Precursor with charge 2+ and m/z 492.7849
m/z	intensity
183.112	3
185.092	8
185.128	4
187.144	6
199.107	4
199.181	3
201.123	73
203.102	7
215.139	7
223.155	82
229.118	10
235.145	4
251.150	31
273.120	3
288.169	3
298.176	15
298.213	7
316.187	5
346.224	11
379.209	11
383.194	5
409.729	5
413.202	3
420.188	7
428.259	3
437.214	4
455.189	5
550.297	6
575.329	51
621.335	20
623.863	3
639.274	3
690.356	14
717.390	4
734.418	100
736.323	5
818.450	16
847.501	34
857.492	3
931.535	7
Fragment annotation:
437.214 y3 +FDR
550.297 y4 +L
621.335 y5 +A
734.418 y6 +L
847.501 y7 +I
251.150 b2 +HI
273.120 y2-NH3
420.188 y3-NH3
717.390 y6-NH3
346.224 b3-H2O
223.155 a2
185.128 internal LA
298.213 internal ILA
Potential peptides: {"HILALFDR": "99%"}
Chemical formula: C46H73N13O11
Calculated mass: 983.5553 Da
Error: -0.0 ppm
Explained intensity: 53%
Cleavages seen: 5 of 7
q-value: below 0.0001
Order not fixed by the main ion series: F6-R8

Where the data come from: This sample is of Chlorobaculum tepidum TLS origin. Experimental condition: material: whole cell lysate; time: 20 hours post incubation. The sample was digested using trypsin. Spectra were acquired by HCD fragmentation.